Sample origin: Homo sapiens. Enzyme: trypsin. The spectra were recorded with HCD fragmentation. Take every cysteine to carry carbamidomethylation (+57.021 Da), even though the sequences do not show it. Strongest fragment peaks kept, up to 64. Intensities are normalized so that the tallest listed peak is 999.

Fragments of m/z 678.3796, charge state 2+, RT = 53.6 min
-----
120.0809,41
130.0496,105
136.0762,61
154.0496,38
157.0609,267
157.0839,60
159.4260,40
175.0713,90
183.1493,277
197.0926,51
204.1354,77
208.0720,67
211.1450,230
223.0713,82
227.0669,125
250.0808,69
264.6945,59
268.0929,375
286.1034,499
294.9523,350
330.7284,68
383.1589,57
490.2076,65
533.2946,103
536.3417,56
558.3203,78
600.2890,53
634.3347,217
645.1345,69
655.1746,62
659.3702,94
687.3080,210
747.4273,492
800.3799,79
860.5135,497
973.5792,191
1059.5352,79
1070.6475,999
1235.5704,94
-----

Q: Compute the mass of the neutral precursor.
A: 1354.745 Da, obtained as 2 × (m/z − 1.00728).

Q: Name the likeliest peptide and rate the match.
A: [Acetyl]-DQPIILTSELGK
P(correct): 0.90

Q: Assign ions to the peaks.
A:
* 1070.65 = y10
* 286.10 = b2
* 860.51 = y8
* 747.43 = y7
* 268.09 = b2-H2O
* 183.15 = internal-PI-CO
* 211.15 = internal-PI
* 634.33 = y6
* 973.58 = y9
* 130.05 = a1
* 533.29 = y5
* 204.14 = y2
* 383.16 = b3

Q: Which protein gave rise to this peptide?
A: Interleukin-36 gamma (IL36G, Q9NZH8), residues 146 to 157.